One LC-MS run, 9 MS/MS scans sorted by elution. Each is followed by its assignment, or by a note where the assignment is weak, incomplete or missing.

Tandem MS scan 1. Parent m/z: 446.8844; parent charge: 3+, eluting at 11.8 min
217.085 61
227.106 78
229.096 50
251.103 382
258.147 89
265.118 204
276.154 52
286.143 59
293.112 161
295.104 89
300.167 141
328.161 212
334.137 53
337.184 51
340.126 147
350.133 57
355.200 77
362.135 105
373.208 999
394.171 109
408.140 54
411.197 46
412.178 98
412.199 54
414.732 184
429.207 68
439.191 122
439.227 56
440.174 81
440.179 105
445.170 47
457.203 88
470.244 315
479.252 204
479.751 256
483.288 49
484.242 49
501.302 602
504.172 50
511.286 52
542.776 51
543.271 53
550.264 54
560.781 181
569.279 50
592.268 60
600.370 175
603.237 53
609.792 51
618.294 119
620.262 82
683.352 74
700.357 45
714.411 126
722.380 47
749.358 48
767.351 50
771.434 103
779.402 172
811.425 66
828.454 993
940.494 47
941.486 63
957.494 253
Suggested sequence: no reliable match
Part of the spectrum fits: TDYEGGNVKPEK, 3+, precursor 446.22. Ions: 276.154 is y2, 373.208 is y3, 501.302 is y4, 600.370 is y5, 714.411 is y6, 771.434 is y7, 828.454 is y8, 957.494 is y9

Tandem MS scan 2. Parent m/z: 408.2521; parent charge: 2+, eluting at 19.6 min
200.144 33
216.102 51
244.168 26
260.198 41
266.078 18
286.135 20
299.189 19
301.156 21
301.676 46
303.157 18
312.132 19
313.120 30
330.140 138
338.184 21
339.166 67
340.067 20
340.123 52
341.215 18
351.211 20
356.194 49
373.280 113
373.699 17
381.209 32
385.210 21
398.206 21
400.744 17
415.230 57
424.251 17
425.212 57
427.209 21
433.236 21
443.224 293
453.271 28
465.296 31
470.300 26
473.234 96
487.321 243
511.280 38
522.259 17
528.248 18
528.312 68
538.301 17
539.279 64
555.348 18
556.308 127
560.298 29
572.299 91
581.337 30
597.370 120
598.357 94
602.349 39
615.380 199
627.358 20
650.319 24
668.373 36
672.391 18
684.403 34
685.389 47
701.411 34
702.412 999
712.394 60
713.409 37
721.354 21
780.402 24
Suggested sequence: LSQNLLK - 90%
Peak assignments: 244.168 is y4^2, 260.198 is y2, 312.132 is internal SQN-18, 330.140 is internal SQN, 341.215 is internal NLL, 356.194 is internal QNL, 373.280 is y3, 415.230 is a4, 425.212 is b4-18, 443.224 is b4, 470.300 is y4-17, 487.321 is y4, 528.312 is a5, 538.301 is b5-18, 539.279 is b5-17, 556.308 is b5, 598.357 is y5-17, 615.380 is y5, 684.403 is y6-18, 685.389 is y6-17, 702.412 is y6

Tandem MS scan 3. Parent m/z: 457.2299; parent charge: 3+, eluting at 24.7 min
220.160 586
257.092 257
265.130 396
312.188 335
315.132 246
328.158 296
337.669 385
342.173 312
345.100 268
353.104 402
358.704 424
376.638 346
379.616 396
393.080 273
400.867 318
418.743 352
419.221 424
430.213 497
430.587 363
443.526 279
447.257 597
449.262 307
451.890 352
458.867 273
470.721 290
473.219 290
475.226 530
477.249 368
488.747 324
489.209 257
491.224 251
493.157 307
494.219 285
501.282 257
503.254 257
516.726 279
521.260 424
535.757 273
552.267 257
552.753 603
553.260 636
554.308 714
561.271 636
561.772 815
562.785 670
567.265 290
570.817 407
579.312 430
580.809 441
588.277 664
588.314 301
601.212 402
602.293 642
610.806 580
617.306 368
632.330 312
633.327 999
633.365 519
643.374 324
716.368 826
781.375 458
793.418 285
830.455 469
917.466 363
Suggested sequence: no peptide assigned

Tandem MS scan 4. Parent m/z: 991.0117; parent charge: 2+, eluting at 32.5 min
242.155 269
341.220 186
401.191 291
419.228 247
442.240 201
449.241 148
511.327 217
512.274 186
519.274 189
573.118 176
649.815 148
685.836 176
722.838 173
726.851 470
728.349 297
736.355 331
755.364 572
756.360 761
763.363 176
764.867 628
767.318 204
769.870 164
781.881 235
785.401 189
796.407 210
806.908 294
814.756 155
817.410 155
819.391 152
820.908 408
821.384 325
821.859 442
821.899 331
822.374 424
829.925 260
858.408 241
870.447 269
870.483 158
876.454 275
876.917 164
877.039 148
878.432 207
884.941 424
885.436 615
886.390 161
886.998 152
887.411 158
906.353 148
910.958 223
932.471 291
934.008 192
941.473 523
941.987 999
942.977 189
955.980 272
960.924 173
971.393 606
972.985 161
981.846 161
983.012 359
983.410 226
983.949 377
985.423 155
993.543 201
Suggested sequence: unknown

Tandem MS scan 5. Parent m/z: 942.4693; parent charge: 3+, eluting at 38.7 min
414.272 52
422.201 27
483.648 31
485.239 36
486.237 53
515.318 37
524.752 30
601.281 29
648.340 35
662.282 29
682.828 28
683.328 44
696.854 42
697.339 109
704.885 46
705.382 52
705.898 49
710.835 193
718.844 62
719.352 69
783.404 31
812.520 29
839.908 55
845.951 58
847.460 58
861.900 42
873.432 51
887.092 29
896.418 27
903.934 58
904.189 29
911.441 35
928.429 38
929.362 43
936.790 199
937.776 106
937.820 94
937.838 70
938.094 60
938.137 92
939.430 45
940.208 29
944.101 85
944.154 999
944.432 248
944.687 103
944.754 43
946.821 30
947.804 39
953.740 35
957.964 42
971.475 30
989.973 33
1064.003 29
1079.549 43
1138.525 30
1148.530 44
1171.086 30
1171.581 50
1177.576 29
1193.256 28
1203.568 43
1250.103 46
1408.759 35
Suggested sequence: unknown

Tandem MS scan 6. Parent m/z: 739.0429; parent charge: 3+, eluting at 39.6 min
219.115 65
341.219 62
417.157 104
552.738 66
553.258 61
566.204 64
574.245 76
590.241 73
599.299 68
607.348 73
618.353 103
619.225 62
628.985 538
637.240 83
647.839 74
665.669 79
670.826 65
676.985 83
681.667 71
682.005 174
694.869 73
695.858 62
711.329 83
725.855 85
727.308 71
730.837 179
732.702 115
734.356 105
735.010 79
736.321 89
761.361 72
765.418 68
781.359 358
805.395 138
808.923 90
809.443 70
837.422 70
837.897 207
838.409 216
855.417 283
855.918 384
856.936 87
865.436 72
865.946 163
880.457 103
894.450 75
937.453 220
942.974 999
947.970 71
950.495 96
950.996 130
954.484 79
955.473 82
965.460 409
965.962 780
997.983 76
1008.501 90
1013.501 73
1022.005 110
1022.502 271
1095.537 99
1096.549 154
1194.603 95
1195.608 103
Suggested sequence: unassigned

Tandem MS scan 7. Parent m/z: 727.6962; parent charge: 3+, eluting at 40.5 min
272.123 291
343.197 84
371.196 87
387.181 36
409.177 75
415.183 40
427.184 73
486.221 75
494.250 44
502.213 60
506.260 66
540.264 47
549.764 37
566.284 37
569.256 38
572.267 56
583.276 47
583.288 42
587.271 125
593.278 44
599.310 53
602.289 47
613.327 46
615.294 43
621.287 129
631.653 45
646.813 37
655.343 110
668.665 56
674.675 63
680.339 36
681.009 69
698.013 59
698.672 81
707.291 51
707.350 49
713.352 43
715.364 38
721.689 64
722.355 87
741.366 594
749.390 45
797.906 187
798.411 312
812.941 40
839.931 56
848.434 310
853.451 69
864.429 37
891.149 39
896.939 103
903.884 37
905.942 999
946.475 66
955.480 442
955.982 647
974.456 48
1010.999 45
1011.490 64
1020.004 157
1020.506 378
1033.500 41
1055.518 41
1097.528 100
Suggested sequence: none found

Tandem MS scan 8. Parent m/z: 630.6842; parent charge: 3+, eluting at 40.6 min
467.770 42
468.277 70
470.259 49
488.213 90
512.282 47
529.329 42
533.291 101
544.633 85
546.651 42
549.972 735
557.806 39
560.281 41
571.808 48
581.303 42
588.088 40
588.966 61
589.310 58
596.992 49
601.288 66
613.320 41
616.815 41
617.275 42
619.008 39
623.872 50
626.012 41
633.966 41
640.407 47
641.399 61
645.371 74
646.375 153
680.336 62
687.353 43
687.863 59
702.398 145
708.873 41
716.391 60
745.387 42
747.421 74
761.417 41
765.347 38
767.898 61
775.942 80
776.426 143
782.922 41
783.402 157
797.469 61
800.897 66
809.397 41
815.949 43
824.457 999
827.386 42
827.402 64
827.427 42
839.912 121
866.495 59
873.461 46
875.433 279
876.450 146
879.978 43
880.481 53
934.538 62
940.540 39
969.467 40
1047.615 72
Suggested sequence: not identified

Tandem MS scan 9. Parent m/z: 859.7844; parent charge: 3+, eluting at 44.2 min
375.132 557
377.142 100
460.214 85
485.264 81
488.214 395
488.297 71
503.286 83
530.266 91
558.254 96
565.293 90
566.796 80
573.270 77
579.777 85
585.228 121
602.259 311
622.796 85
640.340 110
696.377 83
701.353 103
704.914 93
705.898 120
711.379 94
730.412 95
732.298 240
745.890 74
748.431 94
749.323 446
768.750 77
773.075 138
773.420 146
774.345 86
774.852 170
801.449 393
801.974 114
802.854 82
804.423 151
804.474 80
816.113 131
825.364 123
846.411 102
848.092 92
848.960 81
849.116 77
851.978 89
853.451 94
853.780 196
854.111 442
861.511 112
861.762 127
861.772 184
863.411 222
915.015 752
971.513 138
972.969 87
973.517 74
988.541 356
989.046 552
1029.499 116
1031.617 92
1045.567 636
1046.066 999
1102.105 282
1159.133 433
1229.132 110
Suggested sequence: unassigned

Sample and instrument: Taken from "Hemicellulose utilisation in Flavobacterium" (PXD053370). Material from Flavobacterium sp. F52 was analysed. Sample details: material: whole cells; medium: minimal A medium with glucose. The digesting enzyme was trypsin. Which instrument? Orbitrap Fusion.